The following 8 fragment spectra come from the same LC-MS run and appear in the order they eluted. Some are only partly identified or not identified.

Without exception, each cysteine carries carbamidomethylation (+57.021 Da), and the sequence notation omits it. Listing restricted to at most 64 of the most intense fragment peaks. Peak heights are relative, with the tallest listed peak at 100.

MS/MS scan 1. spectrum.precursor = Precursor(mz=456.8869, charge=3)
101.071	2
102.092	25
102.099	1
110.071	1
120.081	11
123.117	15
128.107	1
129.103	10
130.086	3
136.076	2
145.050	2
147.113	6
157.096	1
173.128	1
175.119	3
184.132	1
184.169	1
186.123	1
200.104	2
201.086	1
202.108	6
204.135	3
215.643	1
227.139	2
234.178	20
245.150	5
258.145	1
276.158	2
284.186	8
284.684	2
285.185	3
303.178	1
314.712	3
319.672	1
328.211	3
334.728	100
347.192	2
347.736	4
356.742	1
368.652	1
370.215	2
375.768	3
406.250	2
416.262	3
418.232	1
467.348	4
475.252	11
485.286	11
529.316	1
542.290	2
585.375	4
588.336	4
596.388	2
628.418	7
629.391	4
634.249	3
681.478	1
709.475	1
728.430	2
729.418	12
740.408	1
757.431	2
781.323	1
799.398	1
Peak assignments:
ion	m/z
y1 +K	147.113
y2 +E	276.158
y3 +A	347.192
y4 +A	418.232
y5 +G	475.252
y6 +L	588.336
b5	634.249
b6 +F	781.323
y1-H2O	129.103
y1-NH3	130.086
y2-H2O	258.145
immonium Q	101.071
immonium F	120.081
Sequence: M[Oxidation]KDQDFLGAAEK, 0.90
PTMs: oxidation on M1 | Molecular formula: C58H93N15O21S | Monoisotopic mass: 1367.6391 Da | Bond coverage: 7 of 11 | Observed mass: 1367.639 Da

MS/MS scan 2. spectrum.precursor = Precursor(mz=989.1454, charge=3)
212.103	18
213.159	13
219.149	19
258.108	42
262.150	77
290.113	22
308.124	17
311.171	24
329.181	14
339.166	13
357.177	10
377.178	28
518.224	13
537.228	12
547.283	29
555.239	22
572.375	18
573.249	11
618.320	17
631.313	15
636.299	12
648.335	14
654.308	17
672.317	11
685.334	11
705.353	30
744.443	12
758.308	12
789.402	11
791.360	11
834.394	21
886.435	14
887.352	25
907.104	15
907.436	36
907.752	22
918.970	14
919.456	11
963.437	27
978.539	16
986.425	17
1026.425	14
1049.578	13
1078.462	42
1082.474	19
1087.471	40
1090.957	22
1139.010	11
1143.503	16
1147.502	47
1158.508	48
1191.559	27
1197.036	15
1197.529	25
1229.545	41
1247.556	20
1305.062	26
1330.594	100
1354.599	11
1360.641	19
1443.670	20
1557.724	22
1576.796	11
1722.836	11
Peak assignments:
ion	m/z
y7	744.443
y9 +AY	978.539
y10 +A	1049.578
y15	1576.796
y25+++	907.104
a2	219.149
y25+++ iso1	907.436
Sequence: VFPNMDVM[Oxidation]RPADPEETAAAYAAALDRK, 0.30 / VFPNM[Oxidation]DVMRPADPEETAAAYAAALDRK, 0.30 / another sequence or form, 0.40
Observed mass: 2964.414 Da

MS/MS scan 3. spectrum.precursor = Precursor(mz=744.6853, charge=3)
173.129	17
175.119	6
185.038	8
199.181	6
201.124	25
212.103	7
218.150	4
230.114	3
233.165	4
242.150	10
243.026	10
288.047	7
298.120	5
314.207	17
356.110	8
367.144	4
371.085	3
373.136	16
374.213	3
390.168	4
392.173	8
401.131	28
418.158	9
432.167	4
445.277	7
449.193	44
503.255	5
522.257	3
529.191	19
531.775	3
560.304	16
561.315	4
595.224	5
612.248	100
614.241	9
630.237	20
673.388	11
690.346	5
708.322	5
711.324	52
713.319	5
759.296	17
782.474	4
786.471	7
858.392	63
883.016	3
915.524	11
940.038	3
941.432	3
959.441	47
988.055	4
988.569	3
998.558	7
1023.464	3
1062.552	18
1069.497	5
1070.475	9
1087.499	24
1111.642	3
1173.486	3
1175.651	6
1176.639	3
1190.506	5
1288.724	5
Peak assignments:
ion	m/z
y6	708.322
y9 +DTV	1023.464
a2	233.165
Sequence: FLSSVSM[Oxidation]DGIGVDTVDLADM[Oxidation]K, 0.60 / another sequence or form, 0.40
Observed mass: 2231.034 Da

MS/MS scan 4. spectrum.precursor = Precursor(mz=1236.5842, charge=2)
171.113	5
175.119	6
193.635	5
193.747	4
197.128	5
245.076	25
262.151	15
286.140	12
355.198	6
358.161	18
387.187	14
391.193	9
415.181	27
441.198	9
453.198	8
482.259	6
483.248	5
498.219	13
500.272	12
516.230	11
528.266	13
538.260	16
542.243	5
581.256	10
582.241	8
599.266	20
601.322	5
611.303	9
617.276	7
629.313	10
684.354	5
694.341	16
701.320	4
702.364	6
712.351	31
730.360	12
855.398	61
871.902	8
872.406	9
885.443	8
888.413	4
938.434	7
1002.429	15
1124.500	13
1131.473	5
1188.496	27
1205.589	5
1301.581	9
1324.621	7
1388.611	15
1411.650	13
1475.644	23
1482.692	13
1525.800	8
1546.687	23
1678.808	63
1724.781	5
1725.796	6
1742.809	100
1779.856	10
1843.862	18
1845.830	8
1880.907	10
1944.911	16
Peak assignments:
ion	m/z
y1 +R	175.119
y2 +S	262.151
y3 +E	391.193
y4 +F	538.260
y5 +Y	701.320
y7 +PG	855.398
y8 +M[Oxidation]	1002.429
y9 +E	1131.473
y10 +G	1188.496
y11 +L	1301.581
y12 +S	1388.611
y13 +S	1475.644
y14 +A	1546.687
y16 +PV	1742.809
y16++	871.902
y17 +T	1843.862
y18 +T	1944.911
b2 +GI	171.113
b3 +D	286.140
b4 +E	415.181
b5 +L	528.266
b6 +T	629.313
b7 +T	730.360
y8-CH4SO	938.434
y10-CH4SO	1124.500
y12-CH4SO	1324.621
y13-CH4SO	1411.650
y14-CH4SO	1482.692
y16-CH4SO	1678.808
y16-H2O	1724.781
y17-CH4SO	1779.856
y18-CH4SO	1880.907
b6-H2O	611.303
b7-H2O	712.351
a4	387.187
a5	500.272
a6	601.322
a7	702.364
internal-PV	197.128
internal-DE	245.076
internal-PVAS	355.198
internal-IDE	358.161
y16++ iso1	872.406
y16-H2O iso1	1725.796
Sequence: GIDELTTPVASSLGEM[Oxidation]PGYFESR, 0.99
PTMs: oxidation on M16 | Molecular formula: C107H166N26O39S | Monoisotopic mass: 2471.1526 Da | Bond coverage: 19 of 22 | Observed mass: 2471.154 Da

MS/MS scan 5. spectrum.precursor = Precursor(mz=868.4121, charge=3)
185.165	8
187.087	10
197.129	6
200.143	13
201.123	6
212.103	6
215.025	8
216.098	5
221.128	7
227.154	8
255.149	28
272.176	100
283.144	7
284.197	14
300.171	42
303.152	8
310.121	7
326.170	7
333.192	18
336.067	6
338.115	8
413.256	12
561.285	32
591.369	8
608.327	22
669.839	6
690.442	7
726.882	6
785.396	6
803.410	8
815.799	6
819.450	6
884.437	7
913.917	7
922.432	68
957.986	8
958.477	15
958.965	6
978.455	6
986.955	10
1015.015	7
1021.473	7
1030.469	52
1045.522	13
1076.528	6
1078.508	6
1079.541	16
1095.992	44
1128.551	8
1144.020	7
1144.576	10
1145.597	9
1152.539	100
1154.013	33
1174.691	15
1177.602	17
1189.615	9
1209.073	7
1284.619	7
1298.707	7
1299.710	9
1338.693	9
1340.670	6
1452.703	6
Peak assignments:
ion	m/z
y4	608.327
y10++	669.839
y14++	922.432
y15++ +E	986.955
y16++ +S	1030.469
y17++ +M	1095.992
y18++ +L	1152.539
y19++ +I	1209.073
b2 +WI	300.171
b3 +L	413.256
y14-NH3++	913.917
y16-H2O++	1021.473
y18-NH3++	1144.020
a2	272.176
internal-PN	212.103
Sequence: WILMSEPNYMSTWQLDNYRR, 0.90
PTMs: none | Molecular formula: C117H171N31O33S2 | Monoisotopic mass: 2602.2097 Da | Bond coverage: 8 of 19 | Observed mass: 2602.214 Da
Probably mixed in: GLILGHVELLEPMWK, 2+, precursor 867.98. Ions: b3 284.197, y2 333.192, y4 561.285, y6 803.410, b11 1174.691, y11 1338.693

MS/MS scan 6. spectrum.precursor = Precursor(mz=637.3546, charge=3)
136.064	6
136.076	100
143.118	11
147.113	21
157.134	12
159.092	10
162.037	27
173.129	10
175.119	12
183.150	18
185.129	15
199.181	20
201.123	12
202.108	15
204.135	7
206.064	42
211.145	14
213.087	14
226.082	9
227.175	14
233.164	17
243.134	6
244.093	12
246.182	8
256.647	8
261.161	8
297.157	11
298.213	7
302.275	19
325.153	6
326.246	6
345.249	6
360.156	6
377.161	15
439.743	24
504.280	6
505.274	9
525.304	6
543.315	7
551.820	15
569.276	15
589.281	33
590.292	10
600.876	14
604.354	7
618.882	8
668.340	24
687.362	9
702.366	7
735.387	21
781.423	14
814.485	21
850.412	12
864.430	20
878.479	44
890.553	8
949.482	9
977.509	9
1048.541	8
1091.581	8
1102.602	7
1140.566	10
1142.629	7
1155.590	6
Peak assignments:
ion	m/z
y1 +K	147.113
y5	569.276
y6 +V	668.340
y7 +L	781.423
y8 +P	878.479
y8++	439.743
y11 +GGY	1155.590
b2 +LA	185.129
b3 +I	298.213
b6 +ASS	543.315
y2-NH3	201.123
y5-CH4SO	505.274
y8-CH4SO	814.485
b6-H2O	525.304
a2	157.134
immonium Y	136.076
Sequence: LAIASSIVGGYPLVFM[Oxidation]GAK, 0.99
PTMs: oxidation on M16 | Molecular formula: C89H144N20O24S | Monoisotopic mass: 1909.0383 Da | Bond coverage: 9 of 18 | Observed mass: 1909.042 Da

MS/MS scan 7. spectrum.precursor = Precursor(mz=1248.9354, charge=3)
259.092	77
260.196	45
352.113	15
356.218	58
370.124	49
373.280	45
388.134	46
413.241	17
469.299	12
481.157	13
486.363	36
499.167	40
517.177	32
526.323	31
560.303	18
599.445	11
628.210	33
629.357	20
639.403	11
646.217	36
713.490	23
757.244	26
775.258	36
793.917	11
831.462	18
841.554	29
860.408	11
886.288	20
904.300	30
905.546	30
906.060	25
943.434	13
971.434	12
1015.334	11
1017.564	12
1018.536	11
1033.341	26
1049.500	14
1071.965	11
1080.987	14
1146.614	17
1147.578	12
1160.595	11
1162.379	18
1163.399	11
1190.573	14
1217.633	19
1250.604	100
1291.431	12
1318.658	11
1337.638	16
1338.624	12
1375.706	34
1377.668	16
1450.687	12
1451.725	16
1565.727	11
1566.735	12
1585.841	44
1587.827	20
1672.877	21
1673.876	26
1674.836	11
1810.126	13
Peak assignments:
ion	m/z
y6	560.303
y9 +SAL	831.462
y11 +SV	1017.564
y12 +E	1146.614
y13 +A	1217.633
y15 +GT	1375.706
y17 +PL	1585.841
y18 +S	1672.877
b11	1190.573
b12 +F	1337.638
b13 +L	1450.687
b14 +D	1565.727
b18++	971.434
b16-H2O++	860.408
b14 iso1	1566.735
y18 iso1	1673.876
Sequence: LGLM[Oxidation]DHLHDAAFLDTAM[Oxidation]GMSPLGTAESVSALGLDGAK, 0.75 / LGLM[Oxidation]DHLHDAAFLDTAMGM[Oxidation]SPLGTAESVSALGLDGAK, 0.15
Observed mass: 3743.784 Da

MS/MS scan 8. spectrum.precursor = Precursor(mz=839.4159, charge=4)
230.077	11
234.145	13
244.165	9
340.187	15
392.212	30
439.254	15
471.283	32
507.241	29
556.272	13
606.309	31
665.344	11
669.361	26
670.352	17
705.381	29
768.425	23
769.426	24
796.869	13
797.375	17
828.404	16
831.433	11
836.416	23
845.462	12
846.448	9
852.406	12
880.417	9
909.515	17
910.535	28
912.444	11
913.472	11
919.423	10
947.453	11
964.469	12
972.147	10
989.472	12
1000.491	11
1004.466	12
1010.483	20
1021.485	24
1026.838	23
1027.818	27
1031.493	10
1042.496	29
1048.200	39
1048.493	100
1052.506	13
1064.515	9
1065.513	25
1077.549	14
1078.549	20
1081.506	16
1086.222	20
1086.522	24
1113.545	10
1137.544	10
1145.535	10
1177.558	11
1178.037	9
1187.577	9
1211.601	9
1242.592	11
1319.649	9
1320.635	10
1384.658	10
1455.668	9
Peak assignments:
ion	m/z
y2 +SK	234.145
y4 +GT	392.212
y5 +D	507.241
y6 +V	606.309
y7 +V	705.381
y8 +M	836.416
y9 +Q	964.469
y10 +T	1065.513
y13 +M[Oxidation]TA	1384.658
y14 +A	1455.668
y15++ +H	796.869
y18++ +TTV	947.453
y22++	1177.558
b5	556.272
y10-NH3	1048.493
y13-CH4SO	1320.635
b10-NH3	1113.545
b22-NH3++	1187.577
y15++ iso1	797.375
Sequence: VINDNFGIKEALM[Oxidation]TTVHAM[Oxidation]TATQMVVDGTSK, 0.85 / another sequence or form, 0.15
PTMs: oxidation on M13 and oxidation on M19 | Molecular formula: C142H236N38O49S3 | Monoisotopic mass: 3353.6305 Da | Bond coverage: 14 of 30 | Observed mass: 3353.634 Da

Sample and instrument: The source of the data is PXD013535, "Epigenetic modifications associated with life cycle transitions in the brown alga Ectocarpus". The specimen is from Ectocarpus siliculosus. Sample conditions: strain: Ec32; material: histones from isolated nuclei; extract: acid-extracted histones, SDS-PAGE gel band, protease digest. Digestion of the proteins employed trypsin. Fragment spectra were generated by HCD and measured on Q Exactive HF-X.